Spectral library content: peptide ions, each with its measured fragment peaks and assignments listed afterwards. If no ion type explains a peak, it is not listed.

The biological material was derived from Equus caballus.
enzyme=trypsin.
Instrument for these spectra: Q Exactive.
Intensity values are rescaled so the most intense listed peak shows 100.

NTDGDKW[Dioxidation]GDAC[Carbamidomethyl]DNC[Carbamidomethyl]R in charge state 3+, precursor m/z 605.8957
```text
(112.087 6.8) <Imm-R-NH3>
(133.043 34.8) <Imm-C(cam)>
(145.061 5.5) <DG-CO internal>
(158.093 8.5) <y1-NH3>
(173.056 13.8) <DG internal>
(175.119 32.0) <y1>
(188.103 56.9) <a2>
(189.087 6.5) <TD-CO internal>
(198.088 12.1) <b2-H2O>
(199.072 24.3) <b2-NH3>
(216.098 28.9) <b2>
(217.082 7.0) <TD internal>
(244.129 17.0) <DK internal>
(276.065 4.9) <C[Carbamidomethyl]D internal>
(288.083 4.8) <DGD internal>
(313.115 5.6) <b3-H2O>
(318.123 12.7) <y2-NH3>
(335.150 20.7) <y2>
(347.172 12.2) <KW[Dioxidation] internal>
(432.167 12.4) <y3-NH3>
(449.193 77.4) <y3>
(519.220 12.4) <GDKW[Dioxidation] internal>
(547.193 7.1) <y4-NH3>
(564.220 66.7) <y4>
(707.224 7.4) <y5-NH3>
(724.251 62.7) <y5>
(795.288 70.0) <y6>
(910.315 17.1) <y7>
(967.336 100.0) <y8>
(1167.396 21.9) <y9-H2O>
(1185.407 20.6) <y9>
(1295.488 5.3) <y10-H2O>
```
Chance of being right: 0.90

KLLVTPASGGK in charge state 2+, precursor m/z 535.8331
```text
(101.108 8.7) <a1>
(129.102 100.0) <y1-H2O>
(130.086 5.9) <y1-NH3>
(141.102 3.4) <PA-CO internal>
(147.113 5.9) <y1>
(169.097 4.3) <PA internal>
(185.165 3.2) <LV-CO internal>
(186.124 4.0) <y2-H2O>
(199.181 4.1) <LL-CO internal>
(201.123 2.8) <VT internal>
(204.134 5.5) <y2>
(213.160 3.2) <LV internal>
(214.191 3.3) <a2>
(224.176 8.0) <b2-H2O>
(225.160 5.1) <b2-NH3>
(227.176 5.3) <LL internal>
(242.187 6.4) <b2>
(256.129 5.1) <PAS internal>
(261.156 9.0) <y3>
(270.145 2.8) <TPA internal>
(313.152 2.4) <PASG internal>
(314.207 2.7) <LVT internal>
(327.276 2.8) <a3>
(330.178 2.3) <y4-H2O>
(337.260 5.7) <b3-H2O>
(348.188 19.8) <y4>
(355.271 5.2) <b3>
(419.225 4.4) <y5>
(426.343 2.5) <a4>
(454.340 2.5) <b4>
(498.268 5.3) <y6-H2O>
(516.278 56.2) <y6>
(599.315 3.7) <y7-H2O>
(617.326 24.4) <y7>
(716.394 13.6) <y8>
(829.478 21.6) <y9>
(942.563 6.4) <y10>
```
Chance of being right: 0.99